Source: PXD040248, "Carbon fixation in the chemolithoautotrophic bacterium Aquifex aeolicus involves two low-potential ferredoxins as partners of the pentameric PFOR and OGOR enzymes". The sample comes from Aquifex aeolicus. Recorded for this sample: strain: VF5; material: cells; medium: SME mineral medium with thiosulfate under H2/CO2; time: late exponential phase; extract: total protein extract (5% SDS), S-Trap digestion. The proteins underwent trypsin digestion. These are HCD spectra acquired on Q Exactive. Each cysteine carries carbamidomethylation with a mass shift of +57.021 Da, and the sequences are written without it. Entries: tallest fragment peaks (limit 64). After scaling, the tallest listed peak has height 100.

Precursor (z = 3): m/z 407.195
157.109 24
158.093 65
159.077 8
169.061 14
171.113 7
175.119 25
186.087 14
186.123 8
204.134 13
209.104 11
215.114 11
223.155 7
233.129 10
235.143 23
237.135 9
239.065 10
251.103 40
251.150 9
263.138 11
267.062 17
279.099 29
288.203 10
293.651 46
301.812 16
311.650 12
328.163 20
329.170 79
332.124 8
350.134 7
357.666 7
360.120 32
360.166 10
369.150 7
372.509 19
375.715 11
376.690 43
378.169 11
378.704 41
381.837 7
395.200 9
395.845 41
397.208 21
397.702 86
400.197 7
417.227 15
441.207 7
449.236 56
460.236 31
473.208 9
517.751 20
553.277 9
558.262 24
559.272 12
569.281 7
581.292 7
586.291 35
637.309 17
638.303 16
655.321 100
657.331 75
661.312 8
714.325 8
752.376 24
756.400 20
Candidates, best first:
  NADYVAHGSTGK, 0.99
Mods: none | Formula: C51H78N16O19 | Calculated monoisotopic mass: 1218.5629 Da | Share of listed intensity explained: 38% | Source protein: Argininosuccinate synthase (argG, O67213) | Measured neutral mass: 1218.563 Da | Peptide ends: one end was not made by the enzyme | Order taken from the database: N1-A2, G8-T10, G11-K12
Peak assignments: 204.134 (y2 +GK), 449.236 (y5 +GST), 586.291 (y6 +H), 293.651 (y6²⁺), 657.331 (y7 +A), 329.170 (y7²⁺), 756.400 (y8 +V), 378.704 (y8²⁺), 460.236 (y9²⁺ +Y), 517.751 (y10²⁺ +D), 186.087 (b2 +NA), 186.123 (y2-H2O), 169.061 (b2-NH3), 158.093 (a2), 350.134 (ADY internal), 378.169 (DYV internal)